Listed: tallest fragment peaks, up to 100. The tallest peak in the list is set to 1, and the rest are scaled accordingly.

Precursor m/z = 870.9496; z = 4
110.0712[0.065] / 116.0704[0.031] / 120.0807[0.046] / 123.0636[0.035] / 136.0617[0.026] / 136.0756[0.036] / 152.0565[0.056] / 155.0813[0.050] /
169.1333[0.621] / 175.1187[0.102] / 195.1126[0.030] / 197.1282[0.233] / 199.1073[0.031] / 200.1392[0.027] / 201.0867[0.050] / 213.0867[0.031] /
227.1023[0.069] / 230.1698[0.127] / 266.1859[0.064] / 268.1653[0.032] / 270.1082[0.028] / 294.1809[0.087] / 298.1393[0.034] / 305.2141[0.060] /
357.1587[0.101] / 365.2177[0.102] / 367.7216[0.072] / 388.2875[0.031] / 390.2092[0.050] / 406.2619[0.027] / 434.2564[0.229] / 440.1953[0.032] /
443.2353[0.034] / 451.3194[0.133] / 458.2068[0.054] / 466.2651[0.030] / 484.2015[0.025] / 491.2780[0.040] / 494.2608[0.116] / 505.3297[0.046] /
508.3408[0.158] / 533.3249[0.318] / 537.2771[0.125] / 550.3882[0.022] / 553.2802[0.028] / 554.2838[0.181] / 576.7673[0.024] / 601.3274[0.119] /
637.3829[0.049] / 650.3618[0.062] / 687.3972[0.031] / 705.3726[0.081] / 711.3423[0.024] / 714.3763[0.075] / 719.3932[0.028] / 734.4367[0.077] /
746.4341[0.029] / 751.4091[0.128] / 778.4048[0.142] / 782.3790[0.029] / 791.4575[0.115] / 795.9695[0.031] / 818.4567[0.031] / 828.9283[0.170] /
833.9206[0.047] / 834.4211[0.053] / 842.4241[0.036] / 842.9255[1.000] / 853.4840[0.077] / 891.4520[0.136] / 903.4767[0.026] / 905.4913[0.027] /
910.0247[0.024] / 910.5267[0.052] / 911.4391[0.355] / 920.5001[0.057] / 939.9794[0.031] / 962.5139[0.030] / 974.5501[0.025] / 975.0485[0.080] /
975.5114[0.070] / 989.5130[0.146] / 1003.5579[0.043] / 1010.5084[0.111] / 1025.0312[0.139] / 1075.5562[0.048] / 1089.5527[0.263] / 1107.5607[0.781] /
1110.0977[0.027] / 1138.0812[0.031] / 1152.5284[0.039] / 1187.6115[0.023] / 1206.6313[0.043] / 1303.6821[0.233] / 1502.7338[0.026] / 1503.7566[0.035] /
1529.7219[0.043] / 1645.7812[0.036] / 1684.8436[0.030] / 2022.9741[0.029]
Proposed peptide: (+304.21)-EVPGSEAARPEQEPPVAEPVPVC(+57.02)TIFSQR (secure, 99%)
Modified residues: a TMTpro tag on the N-terminus and carbamidomethylation on C23
Calculated mass: 3479.7680 Da
Backbone bonds with an ion: 22 of 28
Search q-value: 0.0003
Species: Homo sapiens
Residues the ladder does not order: P3-G4, S5-E6, A7-R9, P10-E11, S27-Q28
Peak assignments: 842.9255: b13²⁺; 1107.5607: y9; 169.1333: int. VP-CO; 911.4391: y7; 533.3249: b2; 1089.5527: b18²⁺; 1303.6821: y11; 197.1282: int. VP; 434.2564: b1; 554.2838: y9²⁺; 989.5130: b16²⁺; 778.4048: b12²⁺; 1025.0312: b17²⁺; 891.4520: b14²⁺; 751.4091: y6; 537.2771: y4; 601.3274: b9²⁺; 494.2608: int. PPVAE; 1010.5084: y8; 175.1187: y1; 365.2177: int. PPVA; 357.1587: int. PVC(+57.02); 294.1809: int. PPV; 705.3726: b11-H2O²⁺; 714.3763: b11²⁺; 227.1023: int. PE; 650.3618: y5; 305.2141: tag ion; 458.2068: int. PVC(+57.02)T; 834.4211: b13-H2O²⁺ isotope; 390.2092: y3; 155.0813: int. PG; 201.0867: int. EA; 833.9206: b13-H2O²⁺; 505.3297: a2; 120.0807: F immonium; 1206.6313: y10; 1503.7566: y13; 298.1393: int. AEP; 268.1653: int. PVA; 687.3972: b4; 939.9794: b15²⁺; 199.1073: int. PE-CO; 1138.0812: b19²⁺; 195.1126: int. PP; 1684.8436: b13; 553.2802: int. PVPVC(+57.02); 406.2619: a1; 903.4767: b6; 484.2015: int. PEQE; 1187.6115: b20²⁺

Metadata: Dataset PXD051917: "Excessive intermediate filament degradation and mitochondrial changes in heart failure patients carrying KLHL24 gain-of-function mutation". Taxon: Homo sapiens. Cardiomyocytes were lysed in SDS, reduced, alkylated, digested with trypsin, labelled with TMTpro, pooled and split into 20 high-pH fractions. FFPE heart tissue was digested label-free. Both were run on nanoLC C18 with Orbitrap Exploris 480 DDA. For digestion, trypsin was used. The spectra come from Orbitrap Exploris 480, and fragmentation was by HCD.